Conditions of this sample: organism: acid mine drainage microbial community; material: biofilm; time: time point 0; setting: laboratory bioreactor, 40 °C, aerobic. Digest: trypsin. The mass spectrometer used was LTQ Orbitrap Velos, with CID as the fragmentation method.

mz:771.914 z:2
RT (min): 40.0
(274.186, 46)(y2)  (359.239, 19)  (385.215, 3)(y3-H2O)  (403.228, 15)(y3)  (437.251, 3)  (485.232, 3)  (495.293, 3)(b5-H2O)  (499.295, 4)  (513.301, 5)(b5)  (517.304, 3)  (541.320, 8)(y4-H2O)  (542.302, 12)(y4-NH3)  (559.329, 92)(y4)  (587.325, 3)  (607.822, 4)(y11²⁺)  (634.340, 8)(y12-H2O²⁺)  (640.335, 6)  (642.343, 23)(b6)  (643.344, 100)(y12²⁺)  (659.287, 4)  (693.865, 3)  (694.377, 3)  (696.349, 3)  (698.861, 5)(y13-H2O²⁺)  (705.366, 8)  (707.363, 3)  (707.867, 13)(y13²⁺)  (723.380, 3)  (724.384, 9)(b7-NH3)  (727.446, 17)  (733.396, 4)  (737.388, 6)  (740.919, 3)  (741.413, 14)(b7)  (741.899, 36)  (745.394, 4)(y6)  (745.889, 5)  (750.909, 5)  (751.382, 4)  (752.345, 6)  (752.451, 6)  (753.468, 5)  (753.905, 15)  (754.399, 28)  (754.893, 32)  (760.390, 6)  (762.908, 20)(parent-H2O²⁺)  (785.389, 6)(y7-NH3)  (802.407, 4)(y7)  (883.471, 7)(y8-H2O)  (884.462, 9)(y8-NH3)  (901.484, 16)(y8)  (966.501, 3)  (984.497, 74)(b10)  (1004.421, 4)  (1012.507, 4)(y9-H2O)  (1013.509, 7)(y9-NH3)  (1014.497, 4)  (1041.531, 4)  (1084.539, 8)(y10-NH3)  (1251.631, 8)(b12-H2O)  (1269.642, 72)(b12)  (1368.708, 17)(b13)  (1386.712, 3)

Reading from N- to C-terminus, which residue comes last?
R, that is, arginine.

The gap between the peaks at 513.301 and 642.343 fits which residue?
The gap comes to 129.042. The residue that fits is glutamate (E), residue mass 129.043.

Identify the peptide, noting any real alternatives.
KEAIAEVGADREVR - 99%

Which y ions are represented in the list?
y2, y3, y4, y6, y7, y8, y11, y12 and y13.

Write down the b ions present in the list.
b5, b6, b7, b10, b12 and b13.

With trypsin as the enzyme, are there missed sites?
Uncut after K1 and R11; total 2.

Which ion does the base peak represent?
The peak at m/z 643.344 comes from y12²⁺, that is, the last 12 residues (AIAEVGADREVR), charge 2+.